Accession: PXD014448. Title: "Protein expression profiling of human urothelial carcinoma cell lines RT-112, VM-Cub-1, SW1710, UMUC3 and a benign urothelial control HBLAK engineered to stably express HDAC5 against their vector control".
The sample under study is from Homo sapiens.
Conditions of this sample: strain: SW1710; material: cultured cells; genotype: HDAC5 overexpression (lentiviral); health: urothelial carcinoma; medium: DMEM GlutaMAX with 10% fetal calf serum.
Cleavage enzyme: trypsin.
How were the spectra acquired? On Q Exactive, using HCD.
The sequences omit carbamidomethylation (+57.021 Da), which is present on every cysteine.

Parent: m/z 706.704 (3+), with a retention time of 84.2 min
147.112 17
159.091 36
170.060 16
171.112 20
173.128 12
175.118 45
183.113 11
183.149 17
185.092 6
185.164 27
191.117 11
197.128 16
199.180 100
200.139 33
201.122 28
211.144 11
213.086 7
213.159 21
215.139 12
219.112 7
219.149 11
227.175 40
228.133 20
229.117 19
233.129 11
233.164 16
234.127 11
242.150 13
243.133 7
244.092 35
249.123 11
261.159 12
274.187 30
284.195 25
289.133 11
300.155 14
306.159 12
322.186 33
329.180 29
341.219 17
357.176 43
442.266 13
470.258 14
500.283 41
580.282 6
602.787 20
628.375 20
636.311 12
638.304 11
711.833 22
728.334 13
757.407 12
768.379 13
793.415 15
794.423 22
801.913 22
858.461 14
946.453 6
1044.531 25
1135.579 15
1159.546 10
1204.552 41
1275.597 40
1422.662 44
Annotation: int. LG 171.112, y1+ 175.118, int. FA-CO 191.117, a2+ 199.180, int. DL-CO 201.122, int. FA 219.112, b2+ 227.175, int. DL 229.117, int. IF-CO 233.164, int. LGA 242.150, int. GAD 244.092, int. IF 261.159, y2+ 274.187, b3+ 284.195, int. ADL 300.155, int. LGAD 357.176, a5+ 442.266, b5+ 470.258, y4+ 500.283, y10++ 602.787, y5+ 628.375, y11++ 638.304, y12++ 711.833, y6+ 757.407, y13++ 768.379, y7+ 858.461, y17++ 946.453, y9+ 1044.531, y10+ 1204.552, y11+ 1275.597, y12+ 1422.662
Best match: ILGADLIFACGETEKPEVR (very strong)
Modifications: only the fixed ones | Calculated mass: 2117.0827 Da | Cleavages seen: 14 of 18 | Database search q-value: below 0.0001 | Organism: Homo sapiens